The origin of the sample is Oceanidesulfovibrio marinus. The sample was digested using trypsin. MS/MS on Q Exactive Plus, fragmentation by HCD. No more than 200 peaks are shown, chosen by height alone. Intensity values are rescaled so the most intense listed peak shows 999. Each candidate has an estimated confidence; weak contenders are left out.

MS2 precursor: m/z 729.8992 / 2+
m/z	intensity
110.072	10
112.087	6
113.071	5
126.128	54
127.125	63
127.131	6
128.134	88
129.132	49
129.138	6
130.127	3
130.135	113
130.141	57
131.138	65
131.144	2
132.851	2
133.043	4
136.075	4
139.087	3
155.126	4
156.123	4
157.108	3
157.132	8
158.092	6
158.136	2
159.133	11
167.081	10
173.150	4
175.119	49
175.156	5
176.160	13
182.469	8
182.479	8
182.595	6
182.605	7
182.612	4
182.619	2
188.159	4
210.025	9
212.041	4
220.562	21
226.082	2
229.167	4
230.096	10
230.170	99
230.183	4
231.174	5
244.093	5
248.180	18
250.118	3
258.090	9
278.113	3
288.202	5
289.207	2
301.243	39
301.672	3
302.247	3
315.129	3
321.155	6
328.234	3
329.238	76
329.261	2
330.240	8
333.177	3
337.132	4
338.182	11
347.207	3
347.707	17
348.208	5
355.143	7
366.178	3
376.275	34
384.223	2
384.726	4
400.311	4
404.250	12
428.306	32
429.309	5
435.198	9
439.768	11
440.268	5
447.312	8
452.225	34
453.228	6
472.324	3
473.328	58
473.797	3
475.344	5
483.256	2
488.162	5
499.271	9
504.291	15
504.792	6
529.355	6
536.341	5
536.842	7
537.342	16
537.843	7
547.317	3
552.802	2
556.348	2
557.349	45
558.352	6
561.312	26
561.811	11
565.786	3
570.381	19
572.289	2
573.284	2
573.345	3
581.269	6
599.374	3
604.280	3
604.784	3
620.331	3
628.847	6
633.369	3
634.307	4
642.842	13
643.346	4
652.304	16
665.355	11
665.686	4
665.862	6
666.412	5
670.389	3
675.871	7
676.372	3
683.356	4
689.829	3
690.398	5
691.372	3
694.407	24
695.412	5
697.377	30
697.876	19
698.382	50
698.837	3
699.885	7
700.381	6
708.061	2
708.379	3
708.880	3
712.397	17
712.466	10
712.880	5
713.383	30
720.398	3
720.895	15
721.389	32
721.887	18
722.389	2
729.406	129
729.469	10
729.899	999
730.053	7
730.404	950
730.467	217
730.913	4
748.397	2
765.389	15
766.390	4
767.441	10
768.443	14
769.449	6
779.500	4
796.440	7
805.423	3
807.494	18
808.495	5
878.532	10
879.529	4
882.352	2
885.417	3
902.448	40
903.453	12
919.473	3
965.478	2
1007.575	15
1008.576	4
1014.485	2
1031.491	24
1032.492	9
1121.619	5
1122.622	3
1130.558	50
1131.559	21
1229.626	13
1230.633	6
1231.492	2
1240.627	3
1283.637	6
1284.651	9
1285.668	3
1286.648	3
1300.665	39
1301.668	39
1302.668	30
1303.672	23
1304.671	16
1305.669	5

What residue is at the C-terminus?
That is arginine (R).

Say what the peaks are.
175.119  y1+
338.182  y2+
452.225  y3+
581.269  y4+
652.304  y5+
765.389  y6+
902.448  y7+
1031.491  y8+
1130.558  y9+
565.786  y9++
329.238  b1+
428.306  b2+
557.349  b3+
694.407  b4+
807.494  b5+
404.250  b5++
878.532  b6+
439.768  b6++
1007.575  b7+
504.291  b7++
1121.619  b8+
561.312  b8++
642.842  b9++
157.108  y1-H2O+
158.092  y1-NH3+
321.155  y2-NH3+
435.198  y3-NH3+
885.417  y7-NH3+
552.802  b8-NH3++
301.243  a1+
400.311  a2+
529.355  a3+
666.412  a4+
779.500  a5+
720.895  precursor-H2O++
721.389  precursor-NH3++
729.899  precursor++
226.082  internal-EN-H2O
244.093  internal-EN
250.118  internal-NY-CO
278.113  internal-NY
315.129  internal-AEN
366.178  internal-VEH
110.072  H immonium
112.087  R-NH3 immonium
136.075  Y immonium
230.170  whole tag
126.128  reporter ion
127.125  reporter ion
127.131  reporter ion
128.134  reporter ion
129.132  reporter ion
129.138  reporter ion
130.135  reporter ion
130.141  reporter ion
131.138  reporter ion
131.144  reporter ion
231.174  whole tag M+1
302.247  a1+ M+1
330.240  b1+ M+1
429.309  b2+ M+1
440.268  b6++ M+1
453.228  y3+ M+1
504.792  b7++ M+1
558.352  b3+ M+1
561.811  b8++ M+1
643.346  b9++ M+1
695.412  b4+ M+1
721.887  precursor-NH3++ M+1
722.389  precursor-NH3++ M+2
730.404  precursor++ M+1
766.390  y6+ M+1
808.495  b5+ M+1
879.529  b6+ M+1
903.453  y7+ M+1
1008.576  b7+ M+1
1032.492  y8+ M+1
1122.622  b8+ M+1
1131.559  y9+ M+1

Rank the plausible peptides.
[+229.1629]-VVEHLAENYR
Reliability: 0.99

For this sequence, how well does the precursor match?
Computed m/z 729.8988, giving +0.6 ppm error.